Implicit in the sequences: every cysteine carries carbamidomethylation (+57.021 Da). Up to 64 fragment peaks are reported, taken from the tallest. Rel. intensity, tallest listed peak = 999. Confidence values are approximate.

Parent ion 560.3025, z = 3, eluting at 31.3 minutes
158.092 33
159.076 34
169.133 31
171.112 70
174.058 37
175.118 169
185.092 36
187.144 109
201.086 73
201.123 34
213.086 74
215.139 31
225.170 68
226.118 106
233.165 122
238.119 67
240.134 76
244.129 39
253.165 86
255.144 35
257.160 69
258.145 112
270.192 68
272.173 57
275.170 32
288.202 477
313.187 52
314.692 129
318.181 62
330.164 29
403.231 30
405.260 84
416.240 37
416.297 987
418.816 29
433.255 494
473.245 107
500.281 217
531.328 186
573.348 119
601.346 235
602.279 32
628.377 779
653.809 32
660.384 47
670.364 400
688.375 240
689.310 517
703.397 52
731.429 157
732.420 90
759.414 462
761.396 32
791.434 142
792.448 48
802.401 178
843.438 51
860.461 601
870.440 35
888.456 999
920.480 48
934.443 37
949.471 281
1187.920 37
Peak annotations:
ion	m/z
int. AS	159.076
int. PD-CO	185.092
int. AE	201.086
int. PD	213.086
b2-NH3	253.165
y4-H2O 2+	257.160
b2	270.192
y5 2+	314.692
a3	405.260
y3	416.297
b3	433.255
y4	531.328
a5	573.348
b5	601.346
y5	628.377
a6	660.384
b6-H2O	670.364
b6	688.375
b7	759.414
y6	791.434
a8	860.461
b8-H2O	870.440
b8	888.456
y7	920.480
Likeliest peptide: RIYPASAEYPDLRK - favoured, 75%; RLYPASAEYPDLRK - outside chance, 25%
These differ only by I and L, which have the same mass.
Precursor neutral mass: 1677.886 Da

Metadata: Sample details: organism: Carassius carassius. Protease: trypsin. MS/MS acquired on Q Exactive.